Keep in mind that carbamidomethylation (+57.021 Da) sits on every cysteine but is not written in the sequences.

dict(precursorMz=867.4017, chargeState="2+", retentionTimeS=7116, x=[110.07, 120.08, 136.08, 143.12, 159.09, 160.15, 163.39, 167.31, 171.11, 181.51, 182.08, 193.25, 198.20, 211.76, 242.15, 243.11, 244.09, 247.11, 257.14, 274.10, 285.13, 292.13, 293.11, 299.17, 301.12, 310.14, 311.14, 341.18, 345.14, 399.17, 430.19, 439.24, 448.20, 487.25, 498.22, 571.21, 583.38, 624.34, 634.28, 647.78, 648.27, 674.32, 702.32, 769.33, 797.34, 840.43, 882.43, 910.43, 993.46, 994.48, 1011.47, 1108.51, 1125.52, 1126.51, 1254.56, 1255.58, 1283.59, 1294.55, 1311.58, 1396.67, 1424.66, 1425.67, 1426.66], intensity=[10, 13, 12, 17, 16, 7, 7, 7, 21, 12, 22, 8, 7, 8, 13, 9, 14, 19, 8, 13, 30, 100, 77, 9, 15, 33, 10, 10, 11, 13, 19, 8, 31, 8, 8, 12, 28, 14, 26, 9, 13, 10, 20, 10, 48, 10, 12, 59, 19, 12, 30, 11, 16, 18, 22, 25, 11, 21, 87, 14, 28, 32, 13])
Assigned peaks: 110.07 immonium H, 120.08 immonium F, 136.08 immonium Y, 143.12 int(GI-28), 159.09 immonium W, 171.11 int(GI), 182.08 y(1), 242.15 int(IQ), 244.09 int(NE), 257.14 a(2), 285.13 b(2), 292.13 y(2)-18, 293.11 y(2)-17, 299.17 int(GIQ), 301.12 int(NEG), 310.14 y(2), 311.14 int(FY), 345.14 int(TNE), 430.19 b(3)-18, 448.20 b(3), 634.28 b(4), 647.78 b(10)-17^2+, 797.34 b(5), 882.43 a(6), 910.43 b(6), 993.46 b(7)-18, 1011.47 b(7), 1125.52 b(8), 1254.56 b(9), 1283.59 a(10), 1294.55 b(10)-17, 1311.58 b(10), 1396.67 a(11), 1424.66 b(11), 1425.67 b(11) isotope
Peptide call: HFYWYLTNEGIQY (0.99)
PTMs: none | Calculated monoisotopic mass: 1732.7886 Da | Intensity explained: 73% | Bonds covered: 11 of 12 | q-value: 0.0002 | Protein match: Small ribosomal subunit protein eS10 (RPS10, P46783) | Neutral mass: 1732.789 Da | Termini: one end was not made by the enzyme | Order not fixed by the main ion series: H1-F2

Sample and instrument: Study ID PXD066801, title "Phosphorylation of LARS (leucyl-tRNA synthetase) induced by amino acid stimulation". The origin of the sample is Homo sapiens. Conditions of this sample: strain: HEK293T; material: cells; genotype: overexpression of FLAG-tagged LARS; extract: anti-FLAG affinity purification, in-gel digest of LARS band. Proteins were proteolysed with trypsin. Spectra from Orbitrap Eclipse.